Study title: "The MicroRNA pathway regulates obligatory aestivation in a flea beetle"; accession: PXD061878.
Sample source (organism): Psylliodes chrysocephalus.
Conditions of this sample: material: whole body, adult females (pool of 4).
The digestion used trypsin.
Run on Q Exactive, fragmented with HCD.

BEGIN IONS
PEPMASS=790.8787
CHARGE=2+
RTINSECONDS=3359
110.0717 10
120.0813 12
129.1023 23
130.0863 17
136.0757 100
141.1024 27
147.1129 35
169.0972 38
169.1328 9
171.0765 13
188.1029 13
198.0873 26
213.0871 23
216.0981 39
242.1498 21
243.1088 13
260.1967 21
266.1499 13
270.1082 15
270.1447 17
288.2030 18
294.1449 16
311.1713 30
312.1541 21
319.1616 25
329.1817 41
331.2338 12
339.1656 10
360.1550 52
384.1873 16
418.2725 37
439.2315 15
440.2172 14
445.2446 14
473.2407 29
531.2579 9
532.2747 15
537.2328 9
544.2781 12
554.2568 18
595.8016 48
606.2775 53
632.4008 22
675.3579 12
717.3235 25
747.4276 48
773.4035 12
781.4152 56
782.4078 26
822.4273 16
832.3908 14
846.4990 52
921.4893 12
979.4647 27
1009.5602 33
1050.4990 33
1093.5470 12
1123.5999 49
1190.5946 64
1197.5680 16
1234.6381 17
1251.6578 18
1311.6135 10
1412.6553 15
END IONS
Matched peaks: 147.1129 = y1, 319.1616 = y3, 532.2747 = y5, 832.3908 = y7, 979.4647 = y8, 1050.4990 = y9, 1197.5680 = y10, 1311.6135 = y11, 1412.6553 = y12, 169.0972 = b2, 270.1447 = b3, 384.1873 = b4, 531.2579 = b5, 129.1023 = y1-H2O, 130.0863 = y1-NH3, 141.1024 = a2, 242.1498 = a3, 120.0813 = immonium F
Best hit: PATNFAFNWNVGDK (secure)
Chemical formula: C73H101N19O21
Explained intensity: 23%
Bonds covered: 9 of 13
Protein: E3 SUMO-protein ligase RanBP2 (PSYICH_LOCUS1218, A0A9P0CIV8)
Species: Psylliodes chrysocephalus
Observed mass: 1579.743 Da
Residues the ladder does not order: P1-A2, N8-W9, N10-V11, G12-D13